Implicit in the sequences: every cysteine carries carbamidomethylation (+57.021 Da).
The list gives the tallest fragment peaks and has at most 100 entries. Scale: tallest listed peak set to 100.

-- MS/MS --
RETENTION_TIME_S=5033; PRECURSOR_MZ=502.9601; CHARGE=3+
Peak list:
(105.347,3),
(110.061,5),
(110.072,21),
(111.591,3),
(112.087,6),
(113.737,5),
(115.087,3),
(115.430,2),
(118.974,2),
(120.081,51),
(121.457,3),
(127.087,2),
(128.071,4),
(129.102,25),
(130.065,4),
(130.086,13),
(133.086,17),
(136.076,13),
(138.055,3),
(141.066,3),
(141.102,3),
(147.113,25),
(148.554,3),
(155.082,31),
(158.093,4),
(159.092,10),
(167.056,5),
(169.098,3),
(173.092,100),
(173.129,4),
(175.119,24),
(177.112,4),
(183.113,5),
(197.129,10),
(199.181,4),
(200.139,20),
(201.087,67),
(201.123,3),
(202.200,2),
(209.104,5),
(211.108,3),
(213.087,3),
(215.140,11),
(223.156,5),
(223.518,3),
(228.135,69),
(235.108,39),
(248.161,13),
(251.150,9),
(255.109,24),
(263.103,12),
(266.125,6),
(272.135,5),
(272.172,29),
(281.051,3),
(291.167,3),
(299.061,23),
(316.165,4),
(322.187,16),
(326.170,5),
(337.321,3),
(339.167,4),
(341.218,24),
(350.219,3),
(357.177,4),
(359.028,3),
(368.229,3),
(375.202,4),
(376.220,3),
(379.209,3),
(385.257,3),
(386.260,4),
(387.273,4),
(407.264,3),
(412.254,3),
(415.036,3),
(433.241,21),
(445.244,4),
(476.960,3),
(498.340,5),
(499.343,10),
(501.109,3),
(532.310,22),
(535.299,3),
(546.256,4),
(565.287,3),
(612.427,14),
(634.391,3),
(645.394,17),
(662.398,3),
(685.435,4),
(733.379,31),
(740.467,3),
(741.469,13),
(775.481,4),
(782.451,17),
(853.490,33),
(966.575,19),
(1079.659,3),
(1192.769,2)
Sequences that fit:
1. AELNLLAHLVGGATK | 0.99
PTMs: none | Formula: C67H115N19O20 | Calculated mass: 1505.8566 Da | Backbone bonds with an ion: 11 of 14 | Measured neutral mass: 1505.858 Da
Annotated peaks: immonium H 110.072; y1-H2O+ 129.102; y1-NH3+ 130.086; y1+ 147.113; a2+ 173.092; b2+ 201.087; y2+ 248.161; int. LAH 322.187; int. ELN-H2O 339.167; int. LNL 341.218; int. HLV 350.219; int. ELN 357.177; y4+ 376.220; int. NLLA 412.254; y5+ 433.241; y6+ 532.310; y7+ 645.394; y8+ 782.451; y9+ 853.490; y10+ 966.575; y11+ 1079.659

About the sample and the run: The digest was prepared with trypsin. Which instrument? Q Exactive.